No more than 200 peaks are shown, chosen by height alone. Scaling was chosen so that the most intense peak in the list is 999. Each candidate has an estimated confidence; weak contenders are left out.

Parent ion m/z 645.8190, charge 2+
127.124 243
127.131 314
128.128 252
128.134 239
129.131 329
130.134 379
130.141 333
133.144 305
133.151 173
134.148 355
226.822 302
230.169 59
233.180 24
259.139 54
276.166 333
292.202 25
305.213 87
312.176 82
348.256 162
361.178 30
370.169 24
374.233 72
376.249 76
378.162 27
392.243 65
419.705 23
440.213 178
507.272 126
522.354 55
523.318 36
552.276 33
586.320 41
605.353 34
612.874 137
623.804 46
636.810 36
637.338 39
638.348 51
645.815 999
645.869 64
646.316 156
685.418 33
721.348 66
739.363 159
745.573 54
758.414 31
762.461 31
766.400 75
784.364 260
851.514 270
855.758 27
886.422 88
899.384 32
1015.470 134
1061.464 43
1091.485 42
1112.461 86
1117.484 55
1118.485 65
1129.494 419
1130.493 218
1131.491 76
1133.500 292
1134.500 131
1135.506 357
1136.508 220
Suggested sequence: [+304.2071]-SDMTFETR (98%)
Error: -0.9 ppm
Share of listed intensity explained: 58%
Bond coverage: 5 of 7
Observed mass: 1289.623 Da
Residues the ladder does not order: M3-T4, T7-R8
Explained peaks:
645.815 → parent++
130.134 → reporter ion
134.148 → reporter ion
130.141 → reporter ion
276.166 → y2+
129.131 → reporter ion
127.131 → reporter ion
133.144 → reporter ion
784.364 → y6+
128.128 → reporter ion
127.124 → reporter ion
128.134 → reporter ion
133.151 → reporter ion
739.363 → b4+
646.316 → parent++ isotope
1015.470 → b6+
507.272 → b2+
886.422 → b5+
305.213 → cleaved tag
721.348 → b4-H2O+
392.243 → b1+
259.139 → y2-NH3+
636.810 → parent-H2O++
552.276 → y4+
899.384 → y7+
378.162 → int. TFE

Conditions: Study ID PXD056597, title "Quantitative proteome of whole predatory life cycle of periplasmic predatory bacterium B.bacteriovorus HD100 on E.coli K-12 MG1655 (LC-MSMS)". The specimen is from Bdellovibrio bacteriovorus HD100. Sample conditions: strain: HD100 and K-12 MG1655; material: cell pellet; genotype: wild type; medium: Ca/HEPES buffer. Enzyme: trypsin. The mass spectrometer was Orbitrap Fusion Lumos.